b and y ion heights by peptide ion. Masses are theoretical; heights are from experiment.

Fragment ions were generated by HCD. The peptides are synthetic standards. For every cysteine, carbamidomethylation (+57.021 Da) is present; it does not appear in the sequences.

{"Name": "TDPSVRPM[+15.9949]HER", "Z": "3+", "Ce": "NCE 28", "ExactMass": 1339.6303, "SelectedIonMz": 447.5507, "mzs": [175.119,217.082,421.208,441.220,470.743,514.259,519.245,562.785,620.299,685.309], "intensities": [455,1706,100,75,495,2430,81,9999,336,67], "annotation": ["y1","b2","y6++","y3","y7++","y8++","b9++","y9++","y10++","y5"]}

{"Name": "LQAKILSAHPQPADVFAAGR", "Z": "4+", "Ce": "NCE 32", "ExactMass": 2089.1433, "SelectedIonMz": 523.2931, "mzs": [152.092,175.119,187.611,232.140,242.150,261.145,303.178,313.187,374.215,396.568,428.919,441.282,481.793,490.940,521.283,530.319,554.366,594.348,620.344,620.352,667.450,678.393,735.378,735.907,754.482,768.900,785.441,825.519,858.975,962.578,1031.527,1187.690], "intensities": [77,908,330,1428,1767,1039,5502,784,9999,410,79,300,296,128,5600,75,737,3750,425,425,443,543,706,7460,127,68,2571,305,187,1317,304,422], "annotation": ["y3++","y1","y4++","y2","b2","y5++","y3","b3","y4","b11+++","b12+++","b4","b9++","b14+++","y5","b10++","b5","b11++","b18+++","y6","b6","b13++","y7","b14++","b7","y15++","b15++","b8","b16++","b9","y10","b11"]}

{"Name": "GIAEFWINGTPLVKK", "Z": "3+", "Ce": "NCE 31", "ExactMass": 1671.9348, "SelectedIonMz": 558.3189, "mzs": [147.113,171.113,242.150,275.208,292.710,371.193,374.276,428.766,485.308,487.360,578.348,584.413,651.882,685.461,704.340,742.482,751.922,856.525,969.609,1155.688], "intensities": [5590,9691,3532,3484,1145,574,1404,669,1156,539,3859,6908,6415,946,968,4257,9999,7807,5039,1377], "annotation": ["y1","b2","b3","y2","y5++","b4","y3","y8++","y9++","y4","y10++","y5","y11++","y6","b6","y7","y13++","y8","y9","y10"]}

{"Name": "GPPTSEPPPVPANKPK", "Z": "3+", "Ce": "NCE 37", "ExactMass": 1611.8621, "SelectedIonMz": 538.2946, "mzs": [147.113,155.081,244.166,252.134,327.700,353.182,372.261,425.761,440.214,474.287,486.303,522.814,557.341,569.257,654.393,666.309,729.901,753.462,763.362,850.515,947.567,959.483,1044.620,1260.695,1361.742], "intensities": [193,2384,1629,348,2895,347,661,157,169,2583,817,2314,1276,3852,9999,4668,171,377,1413,1841,1721,250,2096,184,45], "annotation": ["y1","b2","y2","b3","y6++","b4","y3","y8++","b5","y9++","y4","y10++","y5","b6","y6","b7","y14++","y7","b8","y8","y9","b10","y10","y12","y13"]}

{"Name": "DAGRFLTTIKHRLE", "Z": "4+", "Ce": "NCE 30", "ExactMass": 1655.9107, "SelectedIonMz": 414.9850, "mzs": [148.060,187.071,261.145,277.656,333.198,341.703,398.245,400.194,417.246,448.769,471.949,490.956,499.293,514.635,547.262,554.305,555.835,629.369,660.346,682.399,795.484,896.531], "intensities": [532,1202,211,1771,641,1268,1395,427,1260,1701,271,9999,3986,2981,348,6640,646,397,186,3525,784,229], "annotation": ["y1","b2","y2","y4++","y8+++","y5++","y6++","b4","y3","y7++","y11+++","y12+++","y8++","y13+++","b5","y4","y9++","y10++","b6","y5","y6","y7"]}

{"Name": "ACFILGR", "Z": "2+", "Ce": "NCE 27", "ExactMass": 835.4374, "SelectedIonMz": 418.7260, "mzs": [175.119,229.658,232.075,232.140,303.192,345.224,379.143,383.207,458.309,492.228,605.377,765.408], "intensities": [360,34,3091,891,66,2136,674,923,3293,89,9999,296], "annotation": ["y1","y4++","b2","y2","y5++","y3","b3","y6++","y4","b4","y5","y6"]}

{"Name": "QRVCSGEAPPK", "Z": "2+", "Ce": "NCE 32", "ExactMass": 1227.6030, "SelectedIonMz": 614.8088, "mzs": [244.166,341.218,409.185,412.255,444.703,817.362,888.399,985.452], "intensities": [2510,8105,925,2419,1256,4304,9999,720], "annotation": ["y2","y3","b7++","y4","b8++","b7","b8","b9"]}

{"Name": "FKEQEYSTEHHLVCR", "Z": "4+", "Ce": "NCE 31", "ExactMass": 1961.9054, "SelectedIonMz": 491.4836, "mzs": [175.119,267.140,274.478,276.171,331.661,335.150,342.684,351.175,380.186,405.213,411.214,413.193,427.191,434.218,434.540,456.709,475.735,526.259,533.272,547.302,569.775,605.953,640.283,651.306,662.314,684.361,708.813,715.828,821.420,844.378,950.463], "intensities": [559,135,87,612,446,668,1390,283,464,296,2481,159,207,1371,420,108,890,3142,752,2252,9999,1398,104,3405,1631,2556,172,567,662,186,117], "annotation": ["y1","b4++","y6+++","b2","b5++","y2","y5++","y8+++","y9+++","b3","y6++","b6++","b10+++","y3","y10+++","b7++","y7++","y8++","b4","y4","y9++","y14+++","b10++","y10++","b5","y5","b11++","y11++","y6","y13++","y7"]}